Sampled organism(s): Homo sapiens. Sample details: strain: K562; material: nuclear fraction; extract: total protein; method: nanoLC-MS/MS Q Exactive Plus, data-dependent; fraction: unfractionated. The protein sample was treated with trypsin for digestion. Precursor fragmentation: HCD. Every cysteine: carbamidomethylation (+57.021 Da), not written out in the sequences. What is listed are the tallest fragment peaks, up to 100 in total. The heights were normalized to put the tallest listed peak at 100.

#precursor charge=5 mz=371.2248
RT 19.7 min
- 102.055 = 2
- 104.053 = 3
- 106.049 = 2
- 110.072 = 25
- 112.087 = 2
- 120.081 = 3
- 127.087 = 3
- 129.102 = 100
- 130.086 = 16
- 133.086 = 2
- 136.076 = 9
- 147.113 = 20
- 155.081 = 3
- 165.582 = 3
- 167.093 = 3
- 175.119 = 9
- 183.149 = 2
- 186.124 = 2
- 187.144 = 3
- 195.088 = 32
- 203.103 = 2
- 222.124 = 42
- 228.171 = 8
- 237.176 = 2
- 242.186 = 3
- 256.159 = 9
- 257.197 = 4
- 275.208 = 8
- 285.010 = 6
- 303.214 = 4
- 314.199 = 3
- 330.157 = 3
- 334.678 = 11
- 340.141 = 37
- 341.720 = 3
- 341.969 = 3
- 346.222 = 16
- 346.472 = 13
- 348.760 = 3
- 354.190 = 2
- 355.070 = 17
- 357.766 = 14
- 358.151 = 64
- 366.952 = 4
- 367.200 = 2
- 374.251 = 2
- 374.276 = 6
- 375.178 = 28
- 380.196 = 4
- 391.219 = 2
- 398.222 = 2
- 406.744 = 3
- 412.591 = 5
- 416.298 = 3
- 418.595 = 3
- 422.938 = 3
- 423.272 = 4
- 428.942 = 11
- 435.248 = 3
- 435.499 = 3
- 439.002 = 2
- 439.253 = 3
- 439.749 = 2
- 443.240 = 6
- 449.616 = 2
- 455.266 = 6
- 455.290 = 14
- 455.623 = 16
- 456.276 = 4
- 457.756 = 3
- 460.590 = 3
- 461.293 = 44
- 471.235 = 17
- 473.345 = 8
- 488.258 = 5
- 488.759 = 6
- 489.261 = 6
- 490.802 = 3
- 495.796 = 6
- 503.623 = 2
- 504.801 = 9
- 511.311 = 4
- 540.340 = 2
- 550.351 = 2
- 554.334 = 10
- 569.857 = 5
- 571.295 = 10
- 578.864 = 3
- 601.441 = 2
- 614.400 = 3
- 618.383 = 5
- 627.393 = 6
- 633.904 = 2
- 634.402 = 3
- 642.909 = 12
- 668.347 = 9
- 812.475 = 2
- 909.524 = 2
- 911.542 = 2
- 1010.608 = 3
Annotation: {"110.07": "Imm-H", "112.09": "Imm-R-NH3", "127.09": "int. PG-CO", "129.10": "y1-H2O", "130.09": "y1-NH3", "136.08": "Imm-Y", "147.11": "y1", "155.08": "int. PG", "167.09": "a2", "186.12": "int. GK", "195.09": "b2", "228.17": "int. KV", "237.18": "y4^2+", "242.19": "int. LK", "257.20": "y2-H2O", "275.21": "y2", "330.16": "a3", "340.14": "b3-H2O", "357.77": "y6^2+", "358.15": "b3", "374.28": "y3", "380.20": "b10^3+", "428.94": "y11^3+", "443.24": "a4", "460.59": "b12^3+", "461.29": "y12^3+", "471.24": "b4", "473.35": "y4", "550.35": "y9^2+", "601.44": "y5", "614.40": "y10^2+", "633.90": "y11-H2O^2+", "634.40": "y11-NH3^2+", "642.91": "y11^2+", "668.35": "int. PGKNRD"}
Rank 1: HGYIPGKNRDLKVVKK (very high, 99%)
Modifications: none
Intensity explained: 57%
Source protein: Coronin-1C (CORO1C, Q9ULV4)
Position in protein: 392-407